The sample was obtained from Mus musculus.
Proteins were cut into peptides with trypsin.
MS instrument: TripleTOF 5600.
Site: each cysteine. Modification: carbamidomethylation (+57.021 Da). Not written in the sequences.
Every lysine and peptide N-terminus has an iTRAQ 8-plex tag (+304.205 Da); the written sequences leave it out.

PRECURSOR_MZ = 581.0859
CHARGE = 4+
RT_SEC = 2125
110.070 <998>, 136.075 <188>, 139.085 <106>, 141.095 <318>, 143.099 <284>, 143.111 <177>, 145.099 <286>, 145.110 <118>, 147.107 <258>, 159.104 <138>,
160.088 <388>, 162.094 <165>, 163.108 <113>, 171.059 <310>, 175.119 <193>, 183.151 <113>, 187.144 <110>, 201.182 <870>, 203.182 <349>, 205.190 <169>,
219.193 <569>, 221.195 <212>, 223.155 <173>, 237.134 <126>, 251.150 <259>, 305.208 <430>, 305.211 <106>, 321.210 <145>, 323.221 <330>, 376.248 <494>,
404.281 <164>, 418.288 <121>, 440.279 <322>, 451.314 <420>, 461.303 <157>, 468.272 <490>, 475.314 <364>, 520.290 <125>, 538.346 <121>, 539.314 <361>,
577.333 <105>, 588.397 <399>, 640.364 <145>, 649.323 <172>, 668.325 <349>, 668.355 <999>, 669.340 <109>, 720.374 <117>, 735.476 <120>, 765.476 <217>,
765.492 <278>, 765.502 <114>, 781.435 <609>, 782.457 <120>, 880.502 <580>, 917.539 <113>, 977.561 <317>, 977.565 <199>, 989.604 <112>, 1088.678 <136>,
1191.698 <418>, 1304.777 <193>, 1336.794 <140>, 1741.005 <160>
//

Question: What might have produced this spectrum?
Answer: YAEIVHLTLPDGTKR
Estimated confidence: confident
Also possible: n/a

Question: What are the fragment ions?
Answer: b3 at 668.355; immonium H at 110.070; b4 at 781.435; b5 at 880.502; b1 at 468.272; y8 at 1191.698; b2 at 539.314; a1 at 440.279; y4 at 765.492; y6 at 977.565; y9 at 1304.777; y1 at 175.119; immonium Y at 136.075; a3 at 640.364; tag ion at 305.211

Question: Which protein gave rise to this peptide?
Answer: V-type proton ATPase subunit B, brain isoform (Atp6v1b2, P62814), residues 68 to 82.

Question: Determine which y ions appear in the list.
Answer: y1, y4, y6, y8 and y9.

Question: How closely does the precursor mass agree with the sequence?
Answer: Theoretical m/z = 581.0914, thus error = -9.4 ppm.